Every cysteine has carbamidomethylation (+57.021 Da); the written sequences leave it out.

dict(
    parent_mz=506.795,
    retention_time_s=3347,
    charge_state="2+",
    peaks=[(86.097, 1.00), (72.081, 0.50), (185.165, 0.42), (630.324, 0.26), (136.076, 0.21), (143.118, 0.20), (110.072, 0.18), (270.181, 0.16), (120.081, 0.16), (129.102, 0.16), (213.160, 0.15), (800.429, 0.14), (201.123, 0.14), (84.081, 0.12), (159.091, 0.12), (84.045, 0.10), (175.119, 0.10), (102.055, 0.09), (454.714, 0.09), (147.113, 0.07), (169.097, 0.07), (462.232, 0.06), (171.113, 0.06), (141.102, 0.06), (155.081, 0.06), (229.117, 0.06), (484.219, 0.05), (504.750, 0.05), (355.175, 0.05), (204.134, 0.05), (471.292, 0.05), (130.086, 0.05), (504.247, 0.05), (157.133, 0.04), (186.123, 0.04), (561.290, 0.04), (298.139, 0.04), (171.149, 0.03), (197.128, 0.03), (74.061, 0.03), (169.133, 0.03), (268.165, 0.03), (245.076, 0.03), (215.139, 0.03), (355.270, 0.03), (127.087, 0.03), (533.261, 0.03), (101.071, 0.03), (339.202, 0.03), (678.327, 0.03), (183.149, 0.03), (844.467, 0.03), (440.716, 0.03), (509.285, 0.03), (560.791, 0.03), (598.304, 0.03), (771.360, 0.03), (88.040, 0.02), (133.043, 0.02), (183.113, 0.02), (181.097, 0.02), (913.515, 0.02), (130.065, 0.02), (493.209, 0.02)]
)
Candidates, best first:
* VLGLPAWEK (99%)
Monoisotopic mass: 1011.5753 Da
Explained intensity: 67%
Backbone bonds with an ion: 6 of 8
Stretches of unproven order: P5-A6, W7-E8
Peak labels: 147.11 = y1; 462.23 = y3; 630.32 = y5; 800.43 = y7; 913.52 = y8; 213.16 = b2; 270.18 = b3; 129.10 = y1-H2O; 130.09 = y1-NH3; 185.17 = a2; 141.10 = internal PA-CO; 143.12 = internal LG-CO; 169.10 = internal PA; 171.11 = internal LG; 268.17 = internal GLP; 339.20 = internal GLPA; 355.18 = internal PAW; 484.22 = internal PAWE; 72.08 = immonium V; 84.05 = immonium E-H2O; 84.08 = immonium K-NH3; 86.10 = immonium L/I; 102.06 = immonium E; 159.09 = immonium W

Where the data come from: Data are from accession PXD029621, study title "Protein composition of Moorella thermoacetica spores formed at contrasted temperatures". The analysed material came from Moorella thermoacetica ATCC 39073. Recorded for this sample: strain: ATCC 39073; material: spores; treatment: sporulation at 55 °C; medium: meat liver agar; extract: total spore protein extract. Digestion: trypsin. Setup: Exactive Plus, HCD.